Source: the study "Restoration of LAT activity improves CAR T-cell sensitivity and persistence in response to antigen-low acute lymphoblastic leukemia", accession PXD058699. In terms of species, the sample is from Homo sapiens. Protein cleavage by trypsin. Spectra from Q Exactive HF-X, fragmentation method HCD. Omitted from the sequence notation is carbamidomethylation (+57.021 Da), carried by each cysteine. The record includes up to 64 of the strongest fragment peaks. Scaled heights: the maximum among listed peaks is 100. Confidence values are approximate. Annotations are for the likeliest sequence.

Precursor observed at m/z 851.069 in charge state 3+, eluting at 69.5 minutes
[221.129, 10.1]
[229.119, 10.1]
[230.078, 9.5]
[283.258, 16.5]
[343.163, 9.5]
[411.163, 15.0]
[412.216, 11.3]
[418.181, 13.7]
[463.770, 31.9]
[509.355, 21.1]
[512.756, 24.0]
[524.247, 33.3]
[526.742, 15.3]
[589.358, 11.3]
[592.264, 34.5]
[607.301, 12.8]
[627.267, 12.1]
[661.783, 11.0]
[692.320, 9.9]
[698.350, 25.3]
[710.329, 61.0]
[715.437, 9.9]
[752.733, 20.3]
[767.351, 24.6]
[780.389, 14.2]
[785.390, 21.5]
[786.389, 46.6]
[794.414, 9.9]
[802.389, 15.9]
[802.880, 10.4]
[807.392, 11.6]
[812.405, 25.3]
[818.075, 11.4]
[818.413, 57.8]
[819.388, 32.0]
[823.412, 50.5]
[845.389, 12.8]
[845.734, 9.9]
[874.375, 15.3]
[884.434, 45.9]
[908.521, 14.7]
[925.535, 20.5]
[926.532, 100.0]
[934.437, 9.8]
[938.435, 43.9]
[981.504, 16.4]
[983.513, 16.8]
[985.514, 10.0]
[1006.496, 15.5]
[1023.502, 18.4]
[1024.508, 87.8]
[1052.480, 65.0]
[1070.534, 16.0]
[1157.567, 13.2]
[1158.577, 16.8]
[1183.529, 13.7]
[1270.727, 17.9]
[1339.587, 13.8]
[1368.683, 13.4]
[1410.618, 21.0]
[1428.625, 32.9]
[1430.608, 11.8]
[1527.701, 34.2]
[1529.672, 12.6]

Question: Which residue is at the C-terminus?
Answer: Lysine (K)

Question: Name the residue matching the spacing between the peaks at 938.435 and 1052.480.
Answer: Measured gap 114.045 versus residue mass 114.043: a match to asparagine (N).

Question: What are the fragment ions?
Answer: y2+ +K(+4)K(+4) = 283.258, y4+ +PE = 509.355, y8+ = 1024.508, y8++ = 512.756, y12+ = 1368.683, y14++ +NM = 807.392, b4+ = 411.163, b5+ +L = 524.247, b6+ +W = 710.329, b7+ +I = 823.412, b8+ +D = 938.435, b9+ +N = 1052.480, b9++ = 526.742, b10+ +M = 1183.529, b10++ = 592.264, b13+ +SSA = 1428.625, b14+ +V = 1527.701, y6-H3PO4+ = 715.437, y8-H3PO4+ = 926.532, y8-H2O+ = 1006.496, y8-H3PO4++ = 463.770, y21-H3PO4++ = 1158.577, b6-H2O+ = 692.320, b11-NH3++ = 627.267, b12-H2O+ = 1339.587, b13-H2O+ = 1410.618, p-H3PO4+++ = 818.413, p-NH3+++ = 845.389, DL internal = 229.119, DN internal = 230.078, IDN internal = 343.163

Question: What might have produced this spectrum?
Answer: HGTDLWIDNMSSAVPNHS(ph)PEK(+4)K(+4) (prob. 0.99)